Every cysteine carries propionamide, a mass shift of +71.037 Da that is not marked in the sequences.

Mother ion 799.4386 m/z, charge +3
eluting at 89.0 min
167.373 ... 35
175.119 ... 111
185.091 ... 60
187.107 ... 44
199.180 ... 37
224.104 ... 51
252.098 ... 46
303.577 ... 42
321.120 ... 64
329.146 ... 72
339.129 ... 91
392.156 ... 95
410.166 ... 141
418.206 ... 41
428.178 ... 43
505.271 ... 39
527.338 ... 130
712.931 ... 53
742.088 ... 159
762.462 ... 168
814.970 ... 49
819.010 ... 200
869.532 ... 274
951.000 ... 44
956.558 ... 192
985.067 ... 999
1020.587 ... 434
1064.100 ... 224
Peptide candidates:
  DGPSAGCTIVTALLSLALDRPVR (high)
Modified residues: only the fixed ones
Formula: C103H178N30O33S
Precursor error: +1.9 ppm
Share of listed intensity explained: 84%
Explained peaks:
167.373 ... 35 none
175.119 ... 111 y1
185.091 ... 60 internal-PS
187.107 ... 44 none
199.180 ... 37 none
224.104 ... 51 none
252.098 ... 46 b3-H2O
303.577 ... 42 none
321.120 ... 64 none
329.146 ... 72 none
339.129 ... 91 b4-H2O
392.156 ... 95 none
410.166 ... 141 b5-H2O
418.206 ... 41 none
428.178 ... 43 b5
505.271 ... 39 none
527.338 ... 130 y4
712.931 ... 53 y13²⁺
742.088 ... 159 y21³⁺
762.462 ... 168 y14²⁺
814.970 ... 49 none
819.010 ... 200 y15²⁺
869.532 ... 274 y16²⁺
951.000 ... 44 none
956.558 ... 192 y17²⁺
985.067 ... 999 y18²⁺
1020.587 ... 434 y19²⁺
1064.100 ... 224 y20²⁺

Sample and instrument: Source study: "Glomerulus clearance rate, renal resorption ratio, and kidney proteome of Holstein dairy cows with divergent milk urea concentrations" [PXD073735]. Sample species: Bos taurus. Experimental condition: strain: German Holstein; material: kidney cortex and medulla; medium: total mixed ration, 15% crude protein. enzyme=trypsin. Mass spectrometer used: Q Exactive HF.